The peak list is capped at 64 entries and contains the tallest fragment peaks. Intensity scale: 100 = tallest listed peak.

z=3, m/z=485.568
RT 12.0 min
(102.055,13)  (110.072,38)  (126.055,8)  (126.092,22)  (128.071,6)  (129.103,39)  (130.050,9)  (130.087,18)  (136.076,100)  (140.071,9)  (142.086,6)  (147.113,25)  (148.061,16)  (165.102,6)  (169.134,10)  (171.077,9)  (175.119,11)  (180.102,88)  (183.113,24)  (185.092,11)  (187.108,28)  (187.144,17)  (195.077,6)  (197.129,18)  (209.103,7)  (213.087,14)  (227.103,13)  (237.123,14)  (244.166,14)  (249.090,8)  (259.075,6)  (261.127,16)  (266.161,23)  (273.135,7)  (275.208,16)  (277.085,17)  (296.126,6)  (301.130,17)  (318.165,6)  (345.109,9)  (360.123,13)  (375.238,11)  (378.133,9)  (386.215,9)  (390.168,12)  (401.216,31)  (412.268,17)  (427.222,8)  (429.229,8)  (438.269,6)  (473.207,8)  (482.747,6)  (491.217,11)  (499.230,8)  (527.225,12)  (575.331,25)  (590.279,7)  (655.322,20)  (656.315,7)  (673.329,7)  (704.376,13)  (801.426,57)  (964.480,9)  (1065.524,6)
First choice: LM(+15.99)ETYPEYHKK, probability 90%
Molecular formula: C66H99N15O20S
Theoretical neutral mass: 1453.6912 Da
Share of listed intensity explained: 52%
Cleavages seen: 9 of 10
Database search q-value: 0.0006
Organism: Drosophila melanogaster
Cleavage: one end was not made by the enzyme
Residues whose order the peaks leave open: L1-M2
Annotated peaks:
(102.055,13)(imm(E))  (110.072,38)(imm(H))  (126.055,8)(unknown)  (126.092,22)(unknown)  (128.071,6)(unknown)  (129.103,39)(y1-H2O+)  (130.050,9)(unknown)  (130.087,18)(y1-NH3+)  (136.076,100)(imm(Y))  (140.071,9)(unknown)  (142.086,6)(unknown)  (147.113,25)(y1+)  (148.061,16)(unknown)  (165.102,6)(unknown)  (169.134,10)(unknown)  (171.077,9)(unknown)  (175.119,11)(unknown)  (180.102,88)(unknown)  (183.113,24)(unknown)  (185.092,11)(unknown)  (187.108,28)(unknown)  (187.144,17)(unknown)  (195.077,6)(unknown)  (197.129,18)(b2-CH4SO+)  (209.103,7)(unknown)  (213.087,14)(unknown)  (227.103,13)(unknown)  (237.123,14)(unknown)  (244.166,14)(unknown)  (249.090,8)(unknown)  (259.075,6)(unknown)  (261.127,16)(b2+)  (266.161,23)(unknown)  (273.135,7)(unknown)  (275.208,16)(y2+)  (277.085,17)(unknown)  (296.126,6)(unknown)  (301.130,17)(unknown)  (318.165,6)(unknown)  (345.109,9)(unknown)  (360.123,13)(M(+15.99)ET-H2O internal)  (375.238,11)(unknown)  (378.133,9)(M(+15.99)ET internal)  (386.215,9)(unknown)  (390.168,12)(b3+)  (401.216,31)(y6++)  (412.268,17)(y3+)  (427.222,8)(b4-CH4SO+)  (429.229,8)(unknown)  (438.269,6)(unknown)  (473.207,8)(b4-H2O+)  (482.747,6)(y7++)  (491.217,11)(b4+)  (499.230,8)(unknown)  (527.225,12)(PEYH internal)  (575.331,25)(y4+)  (590.279,7)(b5-CH4SO+)  (655.322,20)(PEYHK internal)  (656.315,7)(unknown)  (673.329,7)(unknown)  (704.376,13)(y5+)  (801.426,57)(y6+)  (964.480,9)(y7+)  (1065.524,6)(unknown)

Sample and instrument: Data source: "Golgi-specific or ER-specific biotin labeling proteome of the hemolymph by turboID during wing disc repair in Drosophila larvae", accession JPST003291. Sample organism: Drosophila melanogaster. Experimental condition: material: larval hemolymph; genotype: fat body Mgat2-V5-TurboID (Golgi-targeted); treatment: wing disc ablation. The peptides result from digestion with trypsin. Fragmentation by HCD; spectra measured on Q Exactive.